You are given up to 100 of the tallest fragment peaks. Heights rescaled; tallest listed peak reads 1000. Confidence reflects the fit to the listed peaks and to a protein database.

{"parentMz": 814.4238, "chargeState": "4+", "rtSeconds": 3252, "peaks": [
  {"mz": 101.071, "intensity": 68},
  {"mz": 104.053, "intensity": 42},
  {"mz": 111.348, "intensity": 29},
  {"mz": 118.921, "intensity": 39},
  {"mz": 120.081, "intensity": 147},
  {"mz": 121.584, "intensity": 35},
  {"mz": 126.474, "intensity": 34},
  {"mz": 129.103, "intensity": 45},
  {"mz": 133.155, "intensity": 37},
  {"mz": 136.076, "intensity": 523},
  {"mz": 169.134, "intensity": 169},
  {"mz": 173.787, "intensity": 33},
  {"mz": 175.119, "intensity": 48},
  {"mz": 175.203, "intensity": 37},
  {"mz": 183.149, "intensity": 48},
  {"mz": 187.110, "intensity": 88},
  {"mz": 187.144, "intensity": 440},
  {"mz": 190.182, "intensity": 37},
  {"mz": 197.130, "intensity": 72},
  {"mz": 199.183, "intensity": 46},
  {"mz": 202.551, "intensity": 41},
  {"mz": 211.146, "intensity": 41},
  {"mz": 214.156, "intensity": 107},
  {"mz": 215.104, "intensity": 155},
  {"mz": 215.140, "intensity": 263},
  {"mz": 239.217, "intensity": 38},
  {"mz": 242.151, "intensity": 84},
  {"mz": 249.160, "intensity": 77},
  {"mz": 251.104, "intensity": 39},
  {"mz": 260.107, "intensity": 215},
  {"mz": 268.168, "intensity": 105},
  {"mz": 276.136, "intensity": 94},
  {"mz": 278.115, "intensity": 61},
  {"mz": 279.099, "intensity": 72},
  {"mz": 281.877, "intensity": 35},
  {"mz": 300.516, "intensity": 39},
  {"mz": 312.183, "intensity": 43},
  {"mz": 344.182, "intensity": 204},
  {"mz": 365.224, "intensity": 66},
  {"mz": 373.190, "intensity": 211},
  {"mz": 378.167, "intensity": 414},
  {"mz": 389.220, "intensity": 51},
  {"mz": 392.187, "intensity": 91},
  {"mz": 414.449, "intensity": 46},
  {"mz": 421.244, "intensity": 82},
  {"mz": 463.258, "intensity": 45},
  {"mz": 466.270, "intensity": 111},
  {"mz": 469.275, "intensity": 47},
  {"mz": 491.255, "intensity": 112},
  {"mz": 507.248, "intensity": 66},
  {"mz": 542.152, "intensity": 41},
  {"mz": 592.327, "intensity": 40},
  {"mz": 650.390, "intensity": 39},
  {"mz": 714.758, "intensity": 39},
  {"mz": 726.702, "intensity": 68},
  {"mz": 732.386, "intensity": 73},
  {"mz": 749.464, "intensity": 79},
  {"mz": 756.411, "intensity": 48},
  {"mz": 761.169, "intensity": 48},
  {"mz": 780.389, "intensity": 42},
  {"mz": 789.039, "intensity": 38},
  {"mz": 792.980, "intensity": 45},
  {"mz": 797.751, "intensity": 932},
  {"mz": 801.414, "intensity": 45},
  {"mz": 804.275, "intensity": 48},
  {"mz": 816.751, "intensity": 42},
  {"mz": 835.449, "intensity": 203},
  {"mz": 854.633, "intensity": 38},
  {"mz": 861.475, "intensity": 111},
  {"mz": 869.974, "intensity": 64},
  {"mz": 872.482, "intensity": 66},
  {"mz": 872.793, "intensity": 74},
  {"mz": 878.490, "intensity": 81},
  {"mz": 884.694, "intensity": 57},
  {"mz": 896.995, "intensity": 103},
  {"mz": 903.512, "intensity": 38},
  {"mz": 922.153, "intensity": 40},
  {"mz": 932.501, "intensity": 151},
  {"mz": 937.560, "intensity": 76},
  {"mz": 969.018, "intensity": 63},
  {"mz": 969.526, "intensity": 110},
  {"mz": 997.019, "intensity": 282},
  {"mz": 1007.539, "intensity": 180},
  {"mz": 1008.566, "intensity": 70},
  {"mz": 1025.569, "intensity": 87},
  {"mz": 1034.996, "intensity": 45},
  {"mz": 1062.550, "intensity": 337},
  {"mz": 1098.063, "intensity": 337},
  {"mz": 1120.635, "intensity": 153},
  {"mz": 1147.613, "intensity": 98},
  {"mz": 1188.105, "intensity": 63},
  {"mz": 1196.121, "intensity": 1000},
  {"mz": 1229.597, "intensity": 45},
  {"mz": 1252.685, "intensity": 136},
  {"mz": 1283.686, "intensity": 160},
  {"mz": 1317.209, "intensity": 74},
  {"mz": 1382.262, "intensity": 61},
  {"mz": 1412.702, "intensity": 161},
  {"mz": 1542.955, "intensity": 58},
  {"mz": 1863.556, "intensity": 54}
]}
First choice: VDYLMQLPVAMEAATNKDELIAYELTRR with an M+1 precursor [90%]
Elemental formula: C143H233N37O45S2 | Theoretical neutral mass: 3252.6523 Da | Bond coverage: 13 of 27 | Source protein: Ubiquitin carboxyl-terminal hydrolase 13 (USP13, Q92995) | Location: 495-522 | Order not shown by the fragments: V1-D2, M5-Q6, T15-R27
Identified fragments: Imm-Q = 101.071 | Imm-M = 104.053 | Imm-Y = 136.076 | internal PV-CO = 169.134 | y1 = 175.119 | internal LP-CO = 183.149 | a2 = 187.110 | internal LT-CO = 187.144 | internal PV = 197.130 | internal LP = 211.146 | internal QL-CO = 214.156 | b2 = 215.104 | internal LT = 215.140 | internal QL = 242.151 | internal DY-CO = 251.104 | internal MQ = 260.107 | internal PVA = 268.168 | internal DY = 279.099 | internal ELT = 344.182 | internal LMQ = 373.190 | b3 = 378.167 | internal DYL = 392.187 | a4 = 463.258 | b4 = 491.255 | internal YELT = 507.248 | y19^3 = 732.386 | y21^3 = 797.751 | y22^3 = 835.449 | y14^2 = 861.475 | y15^2 = 896.995 | y16^2 = 932.501 | y17^2 = 997.019 | y18^2 = 1062.550 | y19^2 = 1098.063 | y20^2 = 1147.613 | y21^2 = 1196.121 | y22^2 = 1252.685

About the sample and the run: Sample: Homo sapiens. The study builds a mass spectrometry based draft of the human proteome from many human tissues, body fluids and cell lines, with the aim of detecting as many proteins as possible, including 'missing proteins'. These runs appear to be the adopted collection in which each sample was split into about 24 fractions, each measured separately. The proteins underwent trypsin digestion. The fragmentation method was HCD.